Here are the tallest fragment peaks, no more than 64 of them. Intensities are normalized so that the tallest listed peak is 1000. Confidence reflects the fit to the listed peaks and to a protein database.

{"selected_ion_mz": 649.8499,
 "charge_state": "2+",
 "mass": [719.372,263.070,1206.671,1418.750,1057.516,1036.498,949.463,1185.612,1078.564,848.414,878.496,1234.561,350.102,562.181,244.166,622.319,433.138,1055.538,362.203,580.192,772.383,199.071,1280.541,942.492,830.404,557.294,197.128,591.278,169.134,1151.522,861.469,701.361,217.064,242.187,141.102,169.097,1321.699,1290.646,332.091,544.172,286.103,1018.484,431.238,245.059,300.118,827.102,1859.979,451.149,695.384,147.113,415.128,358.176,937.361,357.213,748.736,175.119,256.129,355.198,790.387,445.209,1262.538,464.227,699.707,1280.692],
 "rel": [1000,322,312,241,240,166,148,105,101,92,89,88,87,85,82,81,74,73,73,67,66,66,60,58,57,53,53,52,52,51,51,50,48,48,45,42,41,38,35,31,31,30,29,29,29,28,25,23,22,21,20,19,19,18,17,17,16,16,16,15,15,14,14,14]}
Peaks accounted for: 147.11 y1 +K, 244.17 y2 +P, 557.29 y5 +PSE, 772.38 y7 +SQ, 942.49 y9 +GL, 1057.52 y10 +D, 1185.61 y11 +K, 242.19 b2 +LK, 357.21 b3 +D, 1055.54 b10, 355.20 y3-H2O
Rank 1: LKDGLSQPSEPK
Confidence: confident, 99%
Elemental formula: C56H95N15O20
Theoretical neutral mass: 1297.6878 Da
Matched intensity: 16%
Bonds covered: 7 of 11
Protein's organism: Mus musculus
Observed mass: 1297.685 Da
Residues whose order the peaks leave open: G4-L5, S6-Q7, P8-E10

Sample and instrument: The sample under study is from Mus musculus. Conditions of this sample: material: RNA pull-down eluate from differentiated neuronal cell lysate; extract: desthiobiotinylated RNA affinity purification. Peptides were produced with trypsin as the protease. These spectra were measured on Q Exactive HF. The peak lists were processed by MaxQuant, which moves fragments of known charge to their 1+ m/z.